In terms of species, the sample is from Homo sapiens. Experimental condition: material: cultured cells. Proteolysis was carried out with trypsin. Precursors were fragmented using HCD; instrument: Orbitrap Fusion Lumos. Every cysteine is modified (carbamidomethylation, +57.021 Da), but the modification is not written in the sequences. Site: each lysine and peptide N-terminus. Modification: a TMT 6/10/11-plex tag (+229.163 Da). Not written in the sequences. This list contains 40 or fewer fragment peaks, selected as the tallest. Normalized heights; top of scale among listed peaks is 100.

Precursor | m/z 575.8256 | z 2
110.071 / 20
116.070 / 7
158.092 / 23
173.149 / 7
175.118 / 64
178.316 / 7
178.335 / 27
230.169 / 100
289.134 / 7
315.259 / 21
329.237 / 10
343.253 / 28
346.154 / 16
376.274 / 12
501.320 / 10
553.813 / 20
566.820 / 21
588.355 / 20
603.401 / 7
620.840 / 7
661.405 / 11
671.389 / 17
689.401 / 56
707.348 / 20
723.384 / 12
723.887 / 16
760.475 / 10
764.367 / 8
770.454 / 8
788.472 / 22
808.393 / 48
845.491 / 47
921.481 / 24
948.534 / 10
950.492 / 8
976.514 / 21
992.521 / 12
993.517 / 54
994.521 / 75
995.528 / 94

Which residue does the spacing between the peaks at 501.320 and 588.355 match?
The two peaks differ by 87.035; this matches serine (S), residue mass 87.032.

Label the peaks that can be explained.
y1 +R 175.118; y7 707.348; y8 +T 808.393; b1 +L 343.253; b3 +TG 501.320; b4 +S 588.355; b5 +T 689.401; b6 +V 788.472; b7 +G 845.491; y1-NH3 158.092; y2-NH3 289.134; y3-NH3 346.154; b5-H2O 671.389; b6-H2O 770.454; a1 315.259; a5 661.405; a6 760.475; precursor-H2O++ 566.820; whole tag 230.169

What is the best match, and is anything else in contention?
1. LTGSTVGMR	0.99

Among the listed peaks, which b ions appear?
b1, b3, b4, b5, b6 and b7.